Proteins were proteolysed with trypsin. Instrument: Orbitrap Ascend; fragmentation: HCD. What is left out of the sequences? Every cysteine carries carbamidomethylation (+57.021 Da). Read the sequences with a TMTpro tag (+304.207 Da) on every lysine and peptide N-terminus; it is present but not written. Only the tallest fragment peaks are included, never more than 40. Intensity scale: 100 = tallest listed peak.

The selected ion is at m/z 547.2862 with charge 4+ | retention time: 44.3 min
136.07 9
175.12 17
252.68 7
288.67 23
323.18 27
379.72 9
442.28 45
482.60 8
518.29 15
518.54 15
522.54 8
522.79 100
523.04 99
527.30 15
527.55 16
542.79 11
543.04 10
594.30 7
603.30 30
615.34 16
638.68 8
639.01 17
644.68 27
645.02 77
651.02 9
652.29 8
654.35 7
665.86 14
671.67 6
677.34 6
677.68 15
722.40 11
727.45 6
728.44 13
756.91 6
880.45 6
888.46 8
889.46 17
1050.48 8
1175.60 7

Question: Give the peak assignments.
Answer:
- 136.07: imm Y
- 175.12: y1
- 288.67: b2(2+)
- 323.18: b3-98(2+)
- 379.72: b4-98(2+)
- 442.28: y4(2+)
- 522.79: precursor-98(4+)
- 523.04: precursor-98(4+) M+1
- 542.79: precursor-18(4+)
- 543.04: precursor-17(4+)
- 603.30: b9-98(2+)
- 615.34: y8(2+)
- 652.29: b9(2+)
- 665.86: y9(2+)
- 722.40: y10(2+)
- 756.91: y11-98(2+)

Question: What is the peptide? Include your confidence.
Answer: {"RDS(ph)LTGSSDLYKR": 0.99}

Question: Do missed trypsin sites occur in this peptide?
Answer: 2, C-terminal to R1 and K12.

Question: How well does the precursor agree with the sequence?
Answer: Taking 547.2920 as the calculated m/z, the error equals -10.6 ppm.

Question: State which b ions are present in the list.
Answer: b2 and b9.

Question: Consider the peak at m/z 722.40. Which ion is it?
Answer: The peak at m/z 722.40 is assigned to y10(2+), which represents the last 10 residues (LTGSSDLYKR), charge 2+.